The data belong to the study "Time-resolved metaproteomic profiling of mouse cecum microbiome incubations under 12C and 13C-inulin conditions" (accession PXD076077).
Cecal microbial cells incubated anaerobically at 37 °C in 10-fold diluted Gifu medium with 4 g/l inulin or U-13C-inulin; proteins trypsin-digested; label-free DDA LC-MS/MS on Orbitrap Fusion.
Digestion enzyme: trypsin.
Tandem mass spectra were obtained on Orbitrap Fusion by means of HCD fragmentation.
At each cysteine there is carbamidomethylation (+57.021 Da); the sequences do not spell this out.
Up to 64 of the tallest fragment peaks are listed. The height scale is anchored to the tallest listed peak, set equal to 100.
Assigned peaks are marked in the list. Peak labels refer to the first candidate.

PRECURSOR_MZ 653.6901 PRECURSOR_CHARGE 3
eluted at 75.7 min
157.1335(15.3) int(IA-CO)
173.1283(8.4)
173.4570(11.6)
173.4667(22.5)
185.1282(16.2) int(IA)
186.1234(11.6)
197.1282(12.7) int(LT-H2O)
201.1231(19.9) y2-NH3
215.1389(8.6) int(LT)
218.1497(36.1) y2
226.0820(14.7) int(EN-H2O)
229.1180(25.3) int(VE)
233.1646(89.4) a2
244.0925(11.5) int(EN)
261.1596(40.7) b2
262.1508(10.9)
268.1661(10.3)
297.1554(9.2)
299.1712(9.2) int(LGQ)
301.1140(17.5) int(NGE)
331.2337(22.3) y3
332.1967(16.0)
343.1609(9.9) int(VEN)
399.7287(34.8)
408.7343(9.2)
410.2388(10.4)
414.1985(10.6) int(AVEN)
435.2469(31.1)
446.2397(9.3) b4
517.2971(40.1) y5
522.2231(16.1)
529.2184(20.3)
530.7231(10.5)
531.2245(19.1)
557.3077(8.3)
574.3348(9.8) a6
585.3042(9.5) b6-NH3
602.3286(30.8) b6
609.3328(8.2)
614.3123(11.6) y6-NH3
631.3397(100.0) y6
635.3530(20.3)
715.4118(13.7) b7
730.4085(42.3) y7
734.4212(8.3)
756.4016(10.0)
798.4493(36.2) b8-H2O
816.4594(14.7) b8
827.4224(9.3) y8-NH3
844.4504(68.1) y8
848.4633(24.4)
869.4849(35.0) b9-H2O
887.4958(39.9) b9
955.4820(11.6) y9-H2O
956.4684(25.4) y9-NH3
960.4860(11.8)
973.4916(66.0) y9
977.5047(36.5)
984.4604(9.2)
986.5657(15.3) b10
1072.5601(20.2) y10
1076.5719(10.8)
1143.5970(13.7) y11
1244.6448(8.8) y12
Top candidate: FLGQGVLTAVENVNGEIAK [0.99]
Formula: C87H143N23O28
Theoretical neutral mass: 1958.0473 Da
Mass error: +0.6 ppm
Matched intensity: 71%
Bond coverage: 13 of 18
Observed mass: 1958.048 Da
Residues whose order the peaks leave open: F1-L2, G3-Q4, G5-V6, G15-E16, A18-K19